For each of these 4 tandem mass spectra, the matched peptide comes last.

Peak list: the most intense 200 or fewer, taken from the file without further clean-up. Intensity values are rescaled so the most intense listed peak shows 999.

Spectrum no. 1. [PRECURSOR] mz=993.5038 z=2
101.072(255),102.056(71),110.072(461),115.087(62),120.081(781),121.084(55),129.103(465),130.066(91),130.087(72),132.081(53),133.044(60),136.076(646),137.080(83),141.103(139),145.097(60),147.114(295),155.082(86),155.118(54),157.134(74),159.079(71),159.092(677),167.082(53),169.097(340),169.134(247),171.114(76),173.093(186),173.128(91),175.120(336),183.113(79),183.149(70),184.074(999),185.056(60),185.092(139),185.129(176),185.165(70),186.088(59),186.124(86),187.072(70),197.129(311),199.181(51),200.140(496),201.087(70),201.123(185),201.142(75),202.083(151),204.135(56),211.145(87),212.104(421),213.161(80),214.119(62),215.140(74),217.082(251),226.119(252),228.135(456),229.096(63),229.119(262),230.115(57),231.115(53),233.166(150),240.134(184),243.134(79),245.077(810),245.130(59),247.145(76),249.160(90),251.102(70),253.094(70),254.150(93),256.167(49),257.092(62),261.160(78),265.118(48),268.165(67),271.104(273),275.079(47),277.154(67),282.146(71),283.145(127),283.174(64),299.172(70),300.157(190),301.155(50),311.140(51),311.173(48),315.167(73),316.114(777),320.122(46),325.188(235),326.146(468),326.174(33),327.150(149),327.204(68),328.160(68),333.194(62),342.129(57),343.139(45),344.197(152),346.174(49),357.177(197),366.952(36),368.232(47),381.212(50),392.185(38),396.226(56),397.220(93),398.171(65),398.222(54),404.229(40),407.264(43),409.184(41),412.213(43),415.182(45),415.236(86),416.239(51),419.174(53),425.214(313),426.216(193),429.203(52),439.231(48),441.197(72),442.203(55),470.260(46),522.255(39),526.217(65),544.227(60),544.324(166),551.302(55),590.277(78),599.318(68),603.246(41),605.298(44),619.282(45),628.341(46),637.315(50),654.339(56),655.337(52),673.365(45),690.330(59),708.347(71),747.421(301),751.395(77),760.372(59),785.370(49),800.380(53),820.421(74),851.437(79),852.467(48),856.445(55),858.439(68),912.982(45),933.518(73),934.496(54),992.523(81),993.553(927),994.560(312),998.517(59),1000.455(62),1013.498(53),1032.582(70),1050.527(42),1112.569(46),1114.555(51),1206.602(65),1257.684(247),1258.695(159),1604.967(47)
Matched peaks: 101.072 [imm Q]; 102.056 [imm E]; 110.072 [imm H]; 120.081 [imm F]; 121.084 [imm F isotope]; 129.103 [y1-H2O]; 130.087 [y1-NH3]; 147.114 [y1]; 217.082 [a2]; 245.077 [b2]; 300.157 [internal ALD]; 316.114 [b3]; 325.188 [internal PQV]; 407.264 [y3]; 429.203 [b4]; 439.231 [internal NPQV]; 526.217 [b5-H2O]; 544.227 [b5]; 544.324 [y4]; 673.365 [y5]; 820.421 [y6]; 933.518 [y7]; 1032.582 [y8]; 1257.684 [y10]; 1258.695 [y10 isotope]
Putative peptide: DEALDANPQVIFEHFLK
Certainty: firm, 99%
Molecular formula: C91H136N22O28
Protein's organism: Neurospora crassa

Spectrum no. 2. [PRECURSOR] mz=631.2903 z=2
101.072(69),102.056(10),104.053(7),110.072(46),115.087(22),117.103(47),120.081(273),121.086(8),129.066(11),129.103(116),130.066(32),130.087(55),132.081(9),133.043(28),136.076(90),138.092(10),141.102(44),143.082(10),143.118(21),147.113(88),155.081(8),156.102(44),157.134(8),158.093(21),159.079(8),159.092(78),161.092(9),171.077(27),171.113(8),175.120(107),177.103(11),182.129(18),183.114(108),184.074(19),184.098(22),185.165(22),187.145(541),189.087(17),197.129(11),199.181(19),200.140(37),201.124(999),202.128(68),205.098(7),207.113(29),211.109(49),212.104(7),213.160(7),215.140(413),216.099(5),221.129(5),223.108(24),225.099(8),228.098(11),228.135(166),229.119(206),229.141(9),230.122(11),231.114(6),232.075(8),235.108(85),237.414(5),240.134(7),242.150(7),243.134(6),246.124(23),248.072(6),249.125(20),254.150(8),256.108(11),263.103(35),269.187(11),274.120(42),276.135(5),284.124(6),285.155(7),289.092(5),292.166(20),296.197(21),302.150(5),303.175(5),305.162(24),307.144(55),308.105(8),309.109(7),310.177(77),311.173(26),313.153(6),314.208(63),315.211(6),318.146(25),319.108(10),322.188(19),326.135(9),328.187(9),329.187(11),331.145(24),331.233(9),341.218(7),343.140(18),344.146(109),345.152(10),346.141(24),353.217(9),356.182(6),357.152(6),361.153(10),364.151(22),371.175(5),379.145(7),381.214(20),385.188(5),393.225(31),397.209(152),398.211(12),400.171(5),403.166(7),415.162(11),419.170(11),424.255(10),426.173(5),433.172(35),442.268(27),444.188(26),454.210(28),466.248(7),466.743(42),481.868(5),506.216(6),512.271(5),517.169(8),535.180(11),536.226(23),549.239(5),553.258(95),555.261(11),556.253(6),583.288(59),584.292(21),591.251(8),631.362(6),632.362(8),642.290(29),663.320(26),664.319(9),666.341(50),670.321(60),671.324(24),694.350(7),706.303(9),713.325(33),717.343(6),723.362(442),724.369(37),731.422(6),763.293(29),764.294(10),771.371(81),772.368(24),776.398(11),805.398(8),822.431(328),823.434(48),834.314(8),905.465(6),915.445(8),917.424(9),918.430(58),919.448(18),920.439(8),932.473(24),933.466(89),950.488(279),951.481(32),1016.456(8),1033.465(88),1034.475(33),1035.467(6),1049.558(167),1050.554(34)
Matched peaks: 120.081 [imm F]; 121.086 [imm F isotope]; 129.103 [y1-H2O]; 130.087 [y1-NH3]; 136.076 [imm Y]; 147.113 [y1]; 159.092 [imm W]; 201.124 [a2]; 202.128 [a2 isotope]; 211.109 [b2-H2O]; 229.119 [b2]; 230.122 [b2 isotope]; 292.166 [y2-H2O]; 310.177 [y2]; 326.135 [b3-H2O]; 343.140 [internal SWS-H2O]; 344.146 [b3]; 345.152 [b3 isotope]; 346.141 [internal DFT-H2O]; 361.153 [internal SWS]; 364.151 [internal DFT]; 397.209 [y3]; 398.211 [y3 isotope]; 583.288 [y4]; 584.292 [y4 isotope]; 670.321 [y5]; 671.324 [y5 isotope]; 771.371 [y6]; 772.368 [y6 isotope]; 918.430 [y7]; 1033.465 [y8]; 1034.475 [y8 isotope]
Putative peptide: DLDFTSWSYK
Certainty: firm, 99%
Molecular formula: C59H80N12O19
Protein's organism: Neurospora crassa

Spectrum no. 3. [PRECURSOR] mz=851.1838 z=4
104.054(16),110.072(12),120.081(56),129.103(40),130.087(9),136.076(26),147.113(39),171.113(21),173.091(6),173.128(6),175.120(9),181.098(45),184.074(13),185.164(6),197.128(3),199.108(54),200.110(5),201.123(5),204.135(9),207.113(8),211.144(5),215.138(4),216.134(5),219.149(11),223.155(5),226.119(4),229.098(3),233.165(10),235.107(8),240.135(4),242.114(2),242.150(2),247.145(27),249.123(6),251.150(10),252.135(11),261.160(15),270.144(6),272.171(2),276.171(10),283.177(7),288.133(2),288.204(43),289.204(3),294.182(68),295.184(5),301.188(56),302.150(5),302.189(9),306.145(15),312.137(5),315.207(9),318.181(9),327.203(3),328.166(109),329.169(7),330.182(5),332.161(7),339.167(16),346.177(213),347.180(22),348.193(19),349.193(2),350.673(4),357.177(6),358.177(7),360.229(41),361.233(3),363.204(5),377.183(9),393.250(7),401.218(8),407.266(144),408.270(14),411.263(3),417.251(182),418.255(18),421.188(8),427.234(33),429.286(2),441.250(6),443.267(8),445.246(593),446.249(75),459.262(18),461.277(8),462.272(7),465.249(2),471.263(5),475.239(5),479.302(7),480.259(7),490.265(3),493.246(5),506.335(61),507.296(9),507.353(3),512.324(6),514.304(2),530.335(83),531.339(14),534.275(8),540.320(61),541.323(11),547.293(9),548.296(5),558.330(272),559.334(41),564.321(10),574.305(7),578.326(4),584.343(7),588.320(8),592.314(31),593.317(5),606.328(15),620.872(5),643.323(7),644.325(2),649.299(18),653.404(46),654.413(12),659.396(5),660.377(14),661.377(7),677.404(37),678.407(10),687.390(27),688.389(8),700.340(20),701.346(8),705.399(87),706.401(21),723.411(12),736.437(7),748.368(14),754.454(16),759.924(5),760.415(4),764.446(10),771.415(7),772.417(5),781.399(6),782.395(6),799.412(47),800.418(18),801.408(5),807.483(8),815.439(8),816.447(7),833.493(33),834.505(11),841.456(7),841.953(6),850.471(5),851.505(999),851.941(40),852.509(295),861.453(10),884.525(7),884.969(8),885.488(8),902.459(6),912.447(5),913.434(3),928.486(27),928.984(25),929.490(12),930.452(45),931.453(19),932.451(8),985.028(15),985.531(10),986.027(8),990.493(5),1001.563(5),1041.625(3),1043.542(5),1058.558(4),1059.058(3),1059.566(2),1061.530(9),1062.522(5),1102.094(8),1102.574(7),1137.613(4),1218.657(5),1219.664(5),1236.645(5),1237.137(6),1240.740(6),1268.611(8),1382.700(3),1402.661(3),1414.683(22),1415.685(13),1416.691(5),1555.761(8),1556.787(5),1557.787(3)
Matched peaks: 104.054 [imm M]; 110.072 [imm H]; 120.081 [imm F]; 129.103 [y1-H2O]; 130.087 [y1-NH3]; 136.076 [imm Y]; 147.113 [y1]; 204.135 [y2]; 223.155 [a2]; 251.150 [b2]; 283.177 [y3-H2O]; 294.182 [y6++]; 301.188 [y3]; 302.189 [y3 isotope]; 350.673 [b6++]; 429.286 [y4]; 480.259 [b4]; 512.324 [y5-H2O]; 530.335 [y5]; 531.339 [y5 isotope]; 620.872 [y12++]; 643.323 [b5]; 644.325 [b5 isotope]; 700.340 [b6]; 701.346 [b6 isotope]; 759.924 [y14++]; 771.415 [a7]; 772.417 [a7 isotope]; 781.399 [b7-H2O]; 782.395 [b7-NH3]; 799.412 [b7]; 800.418 [b7 isotope]; 841.456 [y15++]; 841.953 [y15++ isotope]; 884.525 [y9]; 884.969 [y16++]; 902.459 [a8]; 912.447 [b8-H2O]; 913.434 [b8-NH3]; 928.486 [y17++]; 928.984 [y17++ isotope]; 929.490 [y17++ 2nd isotope]; 930.452 [b8]; 931.453 [b8 isotope]; 932.451 [b8 2nd isotope]; 985.028 [y18++]; 985.531 [y18++ isotope]; 986.027 [y18++ 2nd isotope]; 1058.558 [y19++]; 1059.058 [y19++ isotope]; 1059.566 [y19++ 2nd isotope]; 1137.613 [y21++]; 1236.645 [y23++]; 1237.137 [y23++ isotope]; 1240.740 [y12]; 1268.611 [b12-H2O]
Putative peptide: HLTQYGVMPTASFLSSYYDSLRPSIGTKPGK
Certainty: firm, 99%
Molecular formula: C154H237N39O46S
Protein's organism: Neurospora crassa

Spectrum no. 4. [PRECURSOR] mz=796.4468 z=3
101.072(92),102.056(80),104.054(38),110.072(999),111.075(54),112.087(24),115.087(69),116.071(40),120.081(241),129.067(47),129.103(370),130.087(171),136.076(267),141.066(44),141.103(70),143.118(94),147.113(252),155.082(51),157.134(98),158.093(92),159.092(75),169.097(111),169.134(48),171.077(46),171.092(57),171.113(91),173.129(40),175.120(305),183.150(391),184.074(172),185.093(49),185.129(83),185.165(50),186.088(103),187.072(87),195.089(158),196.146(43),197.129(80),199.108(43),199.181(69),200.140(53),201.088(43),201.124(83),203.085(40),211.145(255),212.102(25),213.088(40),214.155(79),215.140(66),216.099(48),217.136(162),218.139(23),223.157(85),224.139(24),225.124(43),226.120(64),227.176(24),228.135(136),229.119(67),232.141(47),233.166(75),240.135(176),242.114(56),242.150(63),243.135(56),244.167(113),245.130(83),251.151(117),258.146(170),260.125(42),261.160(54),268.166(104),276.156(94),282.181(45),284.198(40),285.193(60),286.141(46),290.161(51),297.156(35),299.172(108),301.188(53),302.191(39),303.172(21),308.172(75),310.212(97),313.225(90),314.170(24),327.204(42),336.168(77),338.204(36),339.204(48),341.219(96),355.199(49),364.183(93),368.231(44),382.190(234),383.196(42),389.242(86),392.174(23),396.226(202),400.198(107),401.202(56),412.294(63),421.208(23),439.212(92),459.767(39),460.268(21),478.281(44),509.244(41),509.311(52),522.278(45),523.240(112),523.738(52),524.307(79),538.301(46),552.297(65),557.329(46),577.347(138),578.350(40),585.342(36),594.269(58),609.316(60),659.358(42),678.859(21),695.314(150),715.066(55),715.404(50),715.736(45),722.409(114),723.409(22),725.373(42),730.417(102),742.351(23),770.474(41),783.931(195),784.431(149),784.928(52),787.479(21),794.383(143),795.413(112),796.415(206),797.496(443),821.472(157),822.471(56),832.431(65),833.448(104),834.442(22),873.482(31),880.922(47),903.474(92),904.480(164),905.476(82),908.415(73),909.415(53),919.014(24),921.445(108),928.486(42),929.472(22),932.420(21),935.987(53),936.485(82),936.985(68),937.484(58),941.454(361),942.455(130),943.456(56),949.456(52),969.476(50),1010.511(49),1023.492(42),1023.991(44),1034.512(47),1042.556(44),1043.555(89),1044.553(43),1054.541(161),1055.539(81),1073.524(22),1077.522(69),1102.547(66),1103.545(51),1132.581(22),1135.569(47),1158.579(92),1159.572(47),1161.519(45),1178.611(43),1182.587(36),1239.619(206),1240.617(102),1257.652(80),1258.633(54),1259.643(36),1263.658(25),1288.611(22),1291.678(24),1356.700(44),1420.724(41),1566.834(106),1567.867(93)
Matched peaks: 102.056 [imm E]; 104.054 [imm M]; 110.072 [imm H]; 111.075 [imm H isotope]; 112.087 [imm R-NH3]; 129.103 [y1-H2O]; 130.087 [y1-NH3]; 147.113 [y1]; 217.136 [a2]; 218.139 [a2 isotope]; 228.135 [internal GLG]; 245.130 [b2]; 258.146 [y2-H2O]; 276.156 [y2]; 282.181 [internal PAL]; 284.198 [internal LGL]; 308.172 [internal LHG]; 310.212 [internal LVP]; 314.170 [internal VVD]; 341.219 [internal GLGL]; 364.183 [b3-H2O]; 382.190 [b3]; 383.196 [b3 isotope]; 389.242 [y3]; 396.226 [internal NPAL]; 400.198 [internal ERN]; 401.202 [internal VVDS]; 421.208 [b4-H2O]; 439.212 [b4]; 459.767 [b9++]; 460.268 [b9++ isotope]; 522.278 [y9++]; 524.307 [internal PIVVD]; 552.297 [b5]; 557.329 [y5]; 609.316 [b6]; 678.859 [y12++]; 715.066 [y20+++]; 715.404 [y20+++ isotope]; 715.736 [y20+++ 2nd isotope]; 722.409 [b7]; 723.409 [b7 isotope]; 783.931 [y14++]; 784.431 [y14++ isotope]; 784.928 [y14++ 2nd isotope]; 821.472 [b8]; 822.471 [b8 isotope]; 833.448 [y15++]; 1043.555 [y9]; 1044.553 [y9 isotope]; 1158.579 [y10]; 1239.619 [y11-H2O]; 1240.617 [y11-H2O isotope]; 1257.652 [y11]; 1356.700 [y12]; 1566.834 [y14]
Putative peptide: MLHGLGLVPIVVDSERNPALEK
Certainty: firm, 99%
Molecular formula: C106H179N29O31S
Protein's organism: Neurospora crassa

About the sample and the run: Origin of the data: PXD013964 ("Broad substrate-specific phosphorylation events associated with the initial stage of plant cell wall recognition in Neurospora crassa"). Sample organism: Neurospora crassa. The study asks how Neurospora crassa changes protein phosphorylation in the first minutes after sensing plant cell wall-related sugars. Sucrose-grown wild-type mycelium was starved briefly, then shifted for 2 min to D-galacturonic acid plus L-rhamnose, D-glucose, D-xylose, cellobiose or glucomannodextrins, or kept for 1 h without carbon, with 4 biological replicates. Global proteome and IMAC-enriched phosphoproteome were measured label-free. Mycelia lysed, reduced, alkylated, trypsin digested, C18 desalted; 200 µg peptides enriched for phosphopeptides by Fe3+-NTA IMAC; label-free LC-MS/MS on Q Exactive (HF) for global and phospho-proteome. Conditions of this sample: strain: FGSC 2489; genotype: wild type; medium: Vogel's salts, pre-grown on 2% sucrose; treatment: D-xylose; dose: 2 mM; time: 2 minute. Digestion: trypsin.